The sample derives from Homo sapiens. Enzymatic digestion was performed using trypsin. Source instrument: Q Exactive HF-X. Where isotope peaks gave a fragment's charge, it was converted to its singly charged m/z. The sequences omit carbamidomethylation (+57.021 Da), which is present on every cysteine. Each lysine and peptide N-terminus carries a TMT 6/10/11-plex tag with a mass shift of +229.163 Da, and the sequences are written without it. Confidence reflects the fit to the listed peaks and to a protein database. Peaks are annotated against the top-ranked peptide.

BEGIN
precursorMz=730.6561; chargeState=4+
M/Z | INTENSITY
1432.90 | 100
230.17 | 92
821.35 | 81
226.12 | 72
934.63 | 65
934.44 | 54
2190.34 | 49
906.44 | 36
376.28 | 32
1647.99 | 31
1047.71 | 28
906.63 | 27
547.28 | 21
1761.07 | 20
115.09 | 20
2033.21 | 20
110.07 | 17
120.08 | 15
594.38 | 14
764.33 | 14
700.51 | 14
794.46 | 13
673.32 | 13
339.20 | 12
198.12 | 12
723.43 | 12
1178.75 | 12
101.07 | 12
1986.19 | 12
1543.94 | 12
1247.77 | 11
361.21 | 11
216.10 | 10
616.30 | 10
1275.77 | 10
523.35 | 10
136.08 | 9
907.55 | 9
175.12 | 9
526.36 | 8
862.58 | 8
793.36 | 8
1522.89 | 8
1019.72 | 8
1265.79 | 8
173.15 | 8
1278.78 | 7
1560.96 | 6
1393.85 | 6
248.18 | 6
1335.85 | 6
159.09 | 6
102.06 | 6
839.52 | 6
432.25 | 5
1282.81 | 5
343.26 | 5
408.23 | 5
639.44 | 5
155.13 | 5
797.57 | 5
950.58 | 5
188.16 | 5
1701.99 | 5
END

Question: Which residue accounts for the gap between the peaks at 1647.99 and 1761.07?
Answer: Measured gap 113.08 versus residue mass 113.08: a match to leucine or isoleucine (L/I).

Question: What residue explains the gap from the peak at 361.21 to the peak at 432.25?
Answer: A residue mass of 71.04, that of alanine (A), matches the observed gap of 71.04.

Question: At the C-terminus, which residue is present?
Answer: The residue is lysine (K).

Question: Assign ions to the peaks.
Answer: {"y1": 376.28, "y2": 523.35, "y3": 594.38, "y4": 723.43, "y5": 794.46, "y6": 907.55, "y8": 1335.85, "y9": 1432.90, "y10": 1560.96, "y11": 1647.99, "y12": 1761.07, "y14": 1986.19, "b1": 361.21, "b2": 432.25, "b3": 547.28, "b5": 764.33, "b6": 821.35, "b7": 934.44, "y7-NH3": 1247.77, "y10-NH3": 1543.94, "a6": 793.36, "a7": 906.44, "internal-PQ-CO": 198.12, "internal-SQ": 216.10, "internal-PQ": 226.12, "internal-LPQ": 339.20, "internal-PAK": 526.36, "internal-PAKL": 639.44, "internal-PAKLAE": 839.52, "imm(Q)": 101.07, "imm(E)": 102.06, "imm(F)": 120.08, "cleaved tag": 230.17}

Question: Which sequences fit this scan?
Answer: MADCGGLPQISQPAKLAEAFK
Confidence: 0.99